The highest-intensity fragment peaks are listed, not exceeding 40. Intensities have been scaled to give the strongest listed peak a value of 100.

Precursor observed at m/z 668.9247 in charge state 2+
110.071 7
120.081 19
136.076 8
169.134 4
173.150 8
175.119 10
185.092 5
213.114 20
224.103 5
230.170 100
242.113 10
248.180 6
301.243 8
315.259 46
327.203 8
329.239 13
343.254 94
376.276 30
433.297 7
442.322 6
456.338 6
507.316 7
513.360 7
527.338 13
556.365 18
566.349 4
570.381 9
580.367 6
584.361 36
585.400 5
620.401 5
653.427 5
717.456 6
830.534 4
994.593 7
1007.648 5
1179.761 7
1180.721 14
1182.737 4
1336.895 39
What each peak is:
m/z 376.276: y1
m/z 507.316: y2
m/z 620.401: y3
m/z 994.593: y6
m/z 343.254: b1
m/z 456.338: b2
m/z 570.381: b3
m/z 717.456: b4
m/z 830.534: b5
m/z 315.259: a1
m/z 120.081: F immonium
m/z 230.170: tag ion
Top candidate: (+229.16)-LLNFLMK(+229.16) (0.99)
Formula: C58[13C]8H111N11[15N]2O13S
Mass error: -0.4 ppm
Intensity explained: 53%
Cleavages seen: 6 of 6
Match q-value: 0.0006
Source protein: DNA-dependent protein kinase catalytic subunit (PRKDC, P78527)
Neutral mass: 1335.835 Da
Residues whose order the peaks leave open: none

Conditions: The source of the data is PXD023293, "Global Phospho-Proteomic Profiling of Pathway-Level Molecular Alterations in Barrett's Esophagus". Material from Homo sapiens was analysed. Sample details: material: esophageal biopsy; multiplexed: Barrett's esophagus, paired adjacent normal and non-Barrett's control biopsies. Digestion of the proteins employed trypsin. Run on Q Exactive HF-X. The software merged each recognised isotope cluster into one peak at charge 1.